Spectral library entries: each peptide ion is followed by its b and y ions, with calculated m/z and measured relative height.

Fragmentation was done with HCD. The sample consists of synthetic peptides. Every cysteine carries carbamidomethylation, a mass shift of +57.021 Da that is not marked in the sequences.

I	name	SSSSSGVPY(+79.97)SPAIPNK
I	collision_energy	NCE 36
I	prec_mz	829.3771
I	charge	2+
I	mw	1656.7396
Peak;Product m/z;rel_int (%);label
1;147.113;6;y1+
2;175.071;14;b2+
3;261.156;14;y2+
4;262.103;3;b3+
5;358.208;100;y3+
6;471.293;17;y4+
7;493.189;5;b6+
8;533.752;20;y9++
9;592.257;3;b7+
10;639.382;19;y6+
11;726.414;9;y7+
12;969.444;3;y8+
13;1066.497;55;y9+
14;1165.565;2;y10+
15;1222.587;5;y11+

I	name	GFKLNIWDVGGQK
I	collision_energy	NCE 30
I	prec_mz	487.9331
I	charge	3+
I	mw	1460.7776
Peak;Product m/z;rel_int (%);label
1;147.113;20;y1+
2;205.097;7;b2+
3;244.645;6;y5++
4;275.171;6;y2+
5;332.193;13;y3+
6;333.192;3;b3+
7;389.214;87;y4+
8;395.198;4;y7++
9;446.276;3;b4+
10;487.758;3;b8++
11;488.283;85;y5+
12;560.319;67;b5+
13;603.310;100;y6+
14;629.351;7;y11++
15;673.403;46;b6+
16;789.389;75;y7+
17;859.482;3;b7+
18;902.473;10;y8+
19;974.509;7;b8+

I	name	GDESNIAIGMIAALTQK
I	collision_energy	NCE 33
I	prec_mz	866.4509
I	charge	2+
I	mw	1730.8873
Peak;Product m/z;rel_int (%);label
1;147.113;4;y1+
2;173.056;13;b2+
3;275.171;8;y2+
4;302.098;12;b3+
5;376.219;37;y3+
6;389.130;6;b4+
7;489.303;26;y4+
8;503.173;10;b5+
9;560.340;30;y5+
10;616.257;24;b6+
11;631.377;35;y6+
12;687.294;14;b7+
13;744.461;16;y7+
14;800.378;8;b8+
15;875.502;13;y8+
16;932.523;100;y9+
17;988.440;1;b10+
18;1045.607;51;y10+
19;1116.645;88;y11+
20;1229.729;12;y12+
21;1343.771;4;y13+

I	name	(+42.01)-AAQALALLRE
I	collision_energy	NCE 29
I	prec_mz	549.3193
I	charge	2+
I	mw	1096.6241
Peak;Product m/z;rel_int (%);label
1;148.060;5;y1+
2;185.092;28;b2+
3;304.162;32;y2+
4;313.151;54;b3+
5;357.729;1;y6++
6;384.188;100;b4+
7;417.246;32;y3+
8;457.277;6;y8++
9;475.793;2;b9++
10;492.795;4;y9++
11;497.272;35;b5+
12;530.330;42;y4+
13;568.309;29;b6+
14;601.367;92;y5+
15;681.393;8;b7+
16;714.451;81;y6+
17;785.488;83;y7+
18;913.547;10;y8+
19;950.578;5;b9+
20;984.584;2;y9+

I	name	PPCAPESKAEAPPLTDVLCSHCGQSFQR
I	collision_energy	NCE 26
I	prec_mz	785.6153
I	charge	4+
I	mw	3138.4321
Peak;Product m/z;rel_int (%);label
1;355.143;1;b3+
2;426.181;5;b4+
3;450.246;1;y3+
4;469.724;8;b9++
5;510.227;4;y8++
6;534.245;11;b10++
7;537.278;1;y4+
8;569.763;24;b11++
9;618.290;14;b12++
10;635.630;5;y16+++
11;652.276;13;b6+
12;667.980;99;y17+++
13;690.301;4;y11++
14;722.358;6;y6+
15;723.358;2;b14++
16;739.308;9;b7+
17;739.835;6;y12++
18;797.348;4;y13++
19;801.051;1;y21+++
20;830.062;6;y22+++
21;831.396;6;b16++
22;847.872;7;y14++
23;867.403;6;b8+
24;868.394;4;b24+++
25;880.930;2;b17++
26;882.389;8;y7+
27;904.414;4;y15++
28;905.427;5;y24+++
29;938.440;4;b9+
30;952.941;43;y16++
31;982.449;2;y26+++
32;1001.467;100;y17++
33;1014.800;1;y27+++
34;1019.448;3;y8+
35;1036.986;17;y18++
36;1067.483;2;b10+
37;1101.507;7;y19++
38;1106.480;4;y9+
39;1137.026;7;y20++
40;1138.520;24;b11+
41;1266.510;4;y10+

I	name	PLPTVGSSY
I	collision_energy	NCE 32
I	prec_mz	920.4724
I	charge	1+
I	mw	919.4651
Peak;Product m/z;rel_int (%);label
1;182.081;4;y1+
2;211.144;27;b2+
3;269.113;9;y2+
4;409.245;15;b4+
5;508.313;5;b5+
6;512.235;18;y5+
7;652.366;5;b7+
8;710.336;100;y7+
9;823.420;6;y8+

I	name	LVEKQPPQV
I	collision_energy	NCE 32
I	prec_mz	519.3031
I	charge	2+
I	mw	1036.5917
Peak;Product m/z;rel_int (%);label
1;118.086;5;y1+
2;213.160;29;b2+
3;246.145;3;y2+
4;342.202;3;b3+
5;343.198;17;y3+
6;348.208;6;b6++
7;348.706;2;y6++
8;396.734;3;b7++
9;440.250;100;y4+
10;470.297;9;b4+
11;568.309;3;y5+
12;598.356;18;b5+
13;695.409;10;b6+
14;696.404;11;y6+
15;792.461;2;b7+
16;825.446;36;y7+
17;920.520;5;b8+
18;924.515;5;y8+